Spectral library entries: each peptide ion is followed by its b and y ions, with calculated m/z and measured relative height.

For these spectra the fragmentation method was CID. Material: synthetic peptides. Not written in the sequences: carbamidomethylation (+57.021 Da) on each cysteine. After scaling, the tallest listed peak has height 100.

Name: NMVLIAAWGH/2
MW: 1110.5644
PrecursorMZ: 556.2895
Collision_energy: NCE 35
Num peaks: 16
246.091 29 b2
327.672 7 y6++
345.159 51 b3
399.178 32 y3
433.748 3 y8++
458.243 34 b4
470.215 48 y4
499.268 19 y9++
541.252 97 y5
571.327 23 b5
642.364 12 b6
654.336 51 y6
713.401 30 b7
767.420 100 y7
866.488 71 y8
899.481 4 b8

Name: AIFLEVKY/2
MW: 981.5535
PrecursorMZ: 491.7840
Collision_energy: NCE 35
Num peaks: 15
182.081 60 y1
185.128 22 b2
310.176 25 y2
332.197 14 b3
399.723 32 y6++
401.247 23 b7++
409.245 22 y3
445.281 13 b4
456.265 1 y7++
538.287 21 y4
574.324 14 b5
651.371 18 y5
673.392 59 b6
798.440 83 y6
801.487 100 b7

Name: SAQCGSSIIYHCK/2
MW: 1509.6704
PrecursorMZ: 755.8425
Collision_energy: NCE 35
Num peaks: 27
287.135 6 b3
307.143 28 y2
417.221 2 y6++
444.202 42 y3
447.166 11 b4
460.737 6 y7++
504.187 5 b5
532.763 4 y9++
591.219 9 b6
602.774 2 b11++
607.266 100 y4
612.779 28 y10++
676.808 36 y11++
678.251 4 b7
682.790 6 b12++
712.326 19 y12++
720.350 83 y5
791.335 10 b8
833.434 19 y6
904.419 16 b9
920.466 40 y7
1007.498 24 y8
1064.519 69 y9
1067.483 12 b10
1204.542 35 b11
1224.550 60 y10
1364.572 10 b12

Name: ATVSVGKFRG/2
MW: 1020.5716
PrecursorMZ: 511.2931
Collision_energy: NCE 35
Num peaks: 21
173.092 5 b2
232.140 4 y2
272.160 2 b3
282.666 4 y5++
322.192 1 b7++
332.200 8 y6++
359.193 10 b4
375.716 37 y7++
379.209 20 y3
395.727 3 b8++
425.251 72 y8++
458.261 6 b5
473.777 13 b9++
475.775 19 y9++
507.304 4 y4
564.325 100 y5
643.377 3 b7
663.394 32 y6
750.426 51 y7
790.446 2 b8
849.494 15 y8

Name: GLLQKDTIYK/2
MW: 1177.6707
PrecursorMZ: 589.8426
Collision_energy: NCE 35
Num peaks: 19
171.113 2 b2
284.197 10 b3
310.176 28 y2
384.219 2 y6++
412.255 5 b4
423.260 4 y3
448.248 8 y7++
504.790 100 y8++
524.308 40 y4
540.350 4 b5
561.332 9 y9++
639.335 35 y5
655.377 32 b6
756.425 6 b7
767.430 57 y6
869.509 35 b8
895.488 42 y7
1008.572 16 y8
1032.572 23 b9

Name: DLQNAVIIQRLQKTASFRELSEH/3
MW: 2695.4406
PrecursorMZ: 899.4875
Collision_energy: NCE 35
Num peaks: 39
285.119 2 y2
357.177 2 b3
372.151 4 y3
471.220 3 b4
485.235 2 y4
542.257 18 b5
576.330 2 b10++
588.786 3 y10++
614.278 2 y5
641.325 8 b6
652.833 5 y11++
754.409 6 b7
770.379 4 y6
773.405 4 y13++
811.473 13 b14++
846.991 8 b15++
851.455 16 y14++
867.493 6 b8
915.484 16 y15++
917.448 5 y7
964.042 4 b17++
972.026 51 y16++
1004.480 11 y8
1028.568 100 y17++
1042.092 6 b18++
1075.517 11 y9
1078.103 93 y18++
1106.614 6 b19++
1113.621 34 y19++
1151.653 3 b10
1163.156 18 b20++
1170.643 63 y20++
1176.564 18 y10
1206.672 6 b21++
1234.672 13 y21++
1264.737 4 b11
1304.659 6 y11
1392.796 5 b12
1432.718 1 y12